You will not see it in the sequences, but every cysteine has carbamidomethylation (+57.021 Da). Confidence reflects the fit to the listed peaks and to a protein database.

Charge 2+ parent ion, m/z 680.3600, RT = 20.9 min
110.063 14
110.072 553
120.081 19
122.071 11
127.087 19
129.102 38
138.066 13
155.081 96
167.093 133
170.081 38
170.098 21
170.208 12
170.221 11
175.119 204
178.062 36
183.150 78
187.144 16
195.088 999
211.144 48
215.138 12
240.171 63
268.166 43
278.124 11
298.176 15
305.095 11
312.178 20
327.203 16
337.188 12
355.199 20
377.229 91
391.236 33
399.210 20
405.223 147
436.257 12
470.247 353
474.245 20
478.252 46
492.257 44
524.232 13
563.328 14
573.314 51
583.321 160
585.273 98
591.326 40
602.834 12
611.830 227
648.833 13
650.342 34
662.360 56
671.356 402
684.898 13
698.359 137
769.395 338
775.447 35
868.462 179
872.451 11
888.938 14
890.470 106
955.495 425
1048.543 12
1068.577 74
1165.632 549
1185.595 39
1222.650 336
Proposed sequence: HGPISVAIDASHR [99%]
Mods: none
Bonds covered: 12 of 12
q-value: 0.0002
Species: Psylliodes chrysocephalus
Peak labels: b2+ 195.088; H immonium 110.072; y11+ 1165.632; y9+ 955.495; p-H2O++ 671.356; y4+ 470.247; y7+ 769.395; y12+ 1222.650; y12++ 611.830; y1+ 175.119; y8+ 868.462; y11++ 583.321; b4+ 405.223; y6+ 698.359; a2+ 167.093; b9+ 890.470; y5+ 585.273; int. GP 155.081; a4+ 377.229; int. PI-CO 183.150; y10+ 1068.577; b7+ 662.360; b6-H2O+ 573.314; int. PI 211.144; y9++ 478.252; b5+ 492.257; int. GPI 268.166; b6+ 591.326; b12+ 1185.595; b8+ 775.447; y3+ 399.210; b5-H2O+ 474.245; y2+ 312.178; int. GPIS 355.199; int. GP-CO 127.087; int. PIS 298.176; a6+ 563.328; b11+ 1048.543

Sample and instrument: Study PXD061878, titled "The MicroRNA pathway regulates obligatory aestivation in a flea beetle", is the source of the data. The specimen is from Psylliodes chrysocephalus. Experimental condition: material: whole body, adult females (pool of 4). Digested with trypsin. MS instrument: Q Exactive | fragmentation: HCD.